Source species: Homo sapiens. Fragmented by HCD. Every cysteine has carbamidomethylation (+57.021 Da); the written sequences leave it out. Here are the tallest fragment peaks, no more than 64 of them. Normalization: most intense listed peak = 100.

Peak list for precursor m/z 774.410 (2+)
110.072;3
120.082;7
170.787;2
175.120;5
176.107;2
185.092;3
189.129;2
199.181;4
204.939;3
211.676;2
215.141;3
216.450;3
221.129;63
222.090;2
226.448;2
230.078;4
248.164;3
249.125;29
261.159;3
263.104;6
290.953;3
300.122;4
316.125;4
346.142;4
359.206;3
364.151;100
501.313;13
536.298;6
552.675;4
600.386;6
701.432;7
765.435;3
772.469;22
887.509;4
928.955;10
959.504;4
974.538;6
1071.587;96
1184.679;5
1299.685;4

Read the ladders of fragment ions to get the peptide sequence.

Taking the precursor at m/z 774.410 with its charge of 2+, we get a neutral mass of 1546.805 Da.

y series (read from the C-terminus; start 19.018, water plus a proton):
y1 175.120: +156.102 = R
y 501.313: +326.193 = an unassigned stretch
y 600.386: +99.073 = V
y 701.432: +101.046 = T
y 772.469: +71.037 = A
y 887.509: +115.040 = D
y 974.538: +87.029 = S
y 1071.587: +97.049 = P
y 1184.679: +113.092 = L/I
MH+ exceeds the last y ion by 363.13, corresponding to an unassigned stretch

From a start of one proton (1.007), the b ions read from the N-terminal end:
b2 249.125: +248.118 = a gap that fits F + T (order open)
b3 364.151: +115.026 = D

These singly charged ions give only part of the sequence: <gap 248.118>DLPSDATV<gap 326.193>R. Leu and Ile weigh the same, so both are written L.

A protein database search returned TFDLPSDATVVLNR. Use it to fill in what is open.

248.118 Da is TF, whose residues add up to 248.116.
326.193 Da is VLN, whose residues add up to 326.195.
Peptide mass: 1546.799 Da (calculated).

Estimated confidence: very strong
Peak assignments:
- 120.082: imm(F)
- 175.120: y1
- 185.092: int. PS
- 221.129: a2
- 249.125: b2
- 263.104: int. FD
- 300.122: int. PSD
- 346.142: b3-H2O
- 364.151: b3
- 501.313: y4
- 536.298: y10++
- 600.386: y5
- 701.432: y6
- 772.469: y7
- 887.509: y8
- 974.538: y9
- 1071.587: y10
- 1184.679: y11
- 1299.685: y12